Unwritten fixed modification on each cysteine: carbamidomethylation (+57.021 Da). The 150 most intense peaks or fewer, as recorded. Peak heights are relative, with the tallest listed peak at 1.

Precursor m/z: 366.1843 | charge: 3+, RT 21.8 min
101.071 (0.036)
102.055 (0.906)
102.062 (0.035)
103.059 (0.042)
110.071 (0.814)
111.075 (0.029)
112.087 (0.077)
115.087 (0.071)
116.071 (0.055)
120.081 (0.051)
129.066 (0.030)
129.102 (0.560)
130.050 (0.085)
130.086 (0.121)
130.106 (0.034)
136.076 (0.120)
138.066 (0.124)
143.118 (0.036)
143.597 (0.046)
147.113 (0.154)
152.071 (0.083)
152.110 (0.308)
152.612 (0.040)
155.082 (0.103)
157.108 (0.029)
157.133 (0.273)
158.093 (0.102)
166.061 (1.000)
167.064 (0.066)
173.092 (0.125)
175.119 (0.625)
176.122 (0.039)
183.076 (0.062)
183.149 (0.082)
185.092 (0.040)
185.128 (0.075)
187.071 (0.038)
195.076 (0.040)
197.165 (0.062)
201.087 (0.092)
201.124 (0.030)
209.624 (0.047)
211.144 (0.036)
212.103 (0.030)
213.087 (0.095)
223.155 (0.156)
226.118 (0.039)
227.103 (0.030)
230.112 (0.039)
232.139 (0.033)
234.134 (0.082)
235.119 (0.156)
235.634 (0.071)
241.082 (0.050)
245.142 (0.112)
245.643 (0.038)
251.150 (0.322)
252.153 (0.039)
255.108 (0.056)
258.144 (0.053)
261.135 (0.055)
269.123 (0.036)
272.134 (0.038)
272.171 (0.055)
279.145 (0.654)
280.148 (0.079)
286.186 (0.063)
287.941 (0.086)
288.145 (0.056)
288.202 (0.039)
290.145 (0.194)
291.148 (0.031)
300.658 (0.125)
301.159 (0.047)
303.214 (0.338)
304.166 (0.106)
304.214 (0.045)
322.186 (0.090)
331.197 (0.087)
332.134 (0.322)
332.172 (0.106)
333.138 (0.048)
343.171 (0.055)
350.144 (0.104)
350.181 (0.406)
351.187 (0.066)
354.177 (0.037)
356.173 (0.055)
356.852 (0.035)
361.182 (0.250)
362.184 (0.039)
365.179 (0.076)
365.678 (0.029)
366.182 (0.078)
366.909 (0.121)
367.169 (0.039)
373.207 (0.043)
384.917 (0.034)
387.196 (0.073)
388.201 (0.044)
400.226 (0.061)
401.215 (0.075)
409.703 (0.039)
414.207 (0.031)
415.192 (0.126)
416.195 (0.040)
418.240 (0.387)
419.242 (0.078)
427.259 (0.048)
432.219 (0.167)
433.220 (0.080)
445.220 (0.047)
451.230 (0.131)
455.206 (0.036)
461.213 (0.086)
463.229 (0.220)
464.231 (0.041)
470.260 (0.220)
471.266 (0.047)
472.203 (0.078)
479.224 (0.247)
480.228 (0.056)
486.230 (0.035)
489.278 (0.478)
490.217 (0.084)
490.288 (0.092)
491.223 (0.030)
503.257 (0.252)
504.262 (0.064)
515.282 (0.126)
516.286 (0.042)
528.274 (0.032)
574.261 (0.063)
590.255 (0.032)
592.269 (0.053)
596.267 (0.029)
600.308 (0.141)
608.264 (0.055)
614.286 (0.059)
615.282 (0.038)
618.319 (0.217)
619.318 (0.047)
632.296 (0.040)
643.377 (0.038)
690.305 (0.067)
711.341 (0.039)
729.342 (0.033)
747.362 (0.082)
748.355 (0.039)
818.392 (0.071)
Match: [Formyl]-HIAEEADRK (prob. 90%)
PTMs: formylation on the N-terminus
Molecular formula: C45H73N15O17
Explained intensity: 59%
Measured neutral mass: 1095.531 Da
Peak labels: y1 = 147.113 | y2 = 303.214 | y2++ = 152.110 | y3 = 418.240 | y3++ = 209.624 | y4 = 489.278 | y4++ = 245.142 | y5 = 618.319 | y6 = 747.362 | y7 = 818.392 | y7++ = 409.703 | b1 = 166.061 | b2 = 279.145 | b3 = 350.181 | b4 = 479.224 | b5 = 608.264 | y1-H2O = 129.102 | y1-NH3 = 130.086 | y2-NH3 = 286.186 | y2-NH3++ = 143.597 | y3-H2O = 400.226 | y3-NH3 = 401.215 | y4-H2O = 471.266 | y5-H2O = 600.308 | y5-H2O++ = 300.658 | b2-H2O = 261.135 | b3-H2O = 332.172 | b4-H2O = 461.213 | b5-H2O = 590.255 | a1 = 138.066 | a2 = 251.150 | a3 = 322.186 | a4 = 451.230 | precursor+++ = 366.182 | int(IA-CO) = 157.133 | int(AE-CO) = 173.092 | int(AE-H2O) = 183.076 | int(IA) = 185.128 | int(AD) = 187.071 | int(AE) = 201.087 | int(DR) = 272.134 | int(ADR) = 343.171 | E immonium = 102.055 | H immonium = 110.071 | R-NH3 immonium = 112.087 | E immonium isotope = 103.059 | H immonium isotope = 111.075 | y1-H2O isotope = 130.106 | y2++ isotope = 152.612 | b1 isotope = 167.064 | y4++ isotope = 245.643 | a2 isotope = 252.153 | b2 isotope = 280.148 | y5-H2O++ isotope = 301.159 | y2 isotope = 304.214 | b3 isotope = 351.187 | y3 isotope = 419.242 | b4 isotope = 480.228 | y5 isotope = 619.318

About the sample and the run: Source species: Homo sapiens. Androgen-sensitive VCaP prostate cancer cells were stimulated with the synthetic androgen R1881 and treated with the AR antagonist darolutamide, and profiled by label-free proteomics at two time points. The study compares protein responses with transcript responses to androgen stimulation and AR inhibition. Recorded for this sample: strain: VCaP; material: prostate cancer cell line. Proteins were digested with trypsin. Spectra from Q Exactive Plus, fragmentation method HCD.